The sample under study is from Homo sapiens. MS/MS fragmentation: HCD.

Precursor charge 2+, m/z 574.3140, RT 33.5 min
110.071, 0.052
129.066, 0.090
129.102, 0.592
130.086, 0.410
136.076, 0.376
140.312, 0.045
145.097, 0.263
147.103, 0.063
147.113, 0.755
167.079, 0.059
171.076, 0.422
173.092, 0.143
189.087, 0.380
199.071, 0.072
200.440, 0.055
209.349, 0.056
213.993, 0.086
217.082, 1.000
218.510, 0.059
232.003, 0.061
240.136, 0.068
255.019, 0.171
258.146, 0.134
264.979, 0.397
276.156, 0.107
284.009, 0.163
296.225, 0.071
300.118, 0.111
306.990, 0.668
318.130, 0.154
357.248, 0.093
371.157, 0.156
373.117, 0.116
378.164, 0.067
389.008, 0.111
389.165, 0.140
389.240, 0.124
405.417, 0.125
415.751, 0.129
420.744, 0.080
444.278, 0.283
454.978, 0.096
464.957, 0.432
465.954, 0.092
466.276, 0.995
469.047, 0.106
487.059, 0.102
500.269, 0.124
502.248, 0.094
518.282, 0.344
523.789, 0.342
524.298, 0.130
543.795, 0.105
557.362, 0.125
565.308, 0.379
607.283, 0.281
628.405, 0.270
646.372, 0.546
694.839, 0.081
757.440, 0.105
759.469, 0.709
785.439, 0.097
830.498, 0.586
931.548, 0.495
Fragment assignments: 147.113 y1 +K; 276.156 y2 +E; 389.240 y3 +L; 518.282 y4 +E; 646.372 y5 +K; 759.469 y6 +L; 830.498 y7 +A; 415.751 y7^2+; 931.548 y8 +T; 466.276 y8^2+; 523.789 y9^2+ +D; 217.082 b2 +TD; 318.130 b3 +T; 389.165 b4 +A; 502.248 b5 +L; 129.102 y1-18; 130.086 y1-17; 258.146 y2-18; 500.269 y4-18; 199.071 b2-18; 300.118 b3-18; 371.157 b4-18; 189.087 a2; 565.308 prec-18^2+; 145.097 int(TA-28); 173.092 int(TA)
Possible sequences:
1. TDTALKELEK, near certain, 99%
Modified residues: none
Calculated monoisotopic mass: 1146.6132 Da
Precursor mass error: +0.2 ppm
Protein: Bifunctional epoxide hydrolase 2 (EPHX2, P34913)
Precursor neutral mass: 1146.613 Da
Order taken from the database: none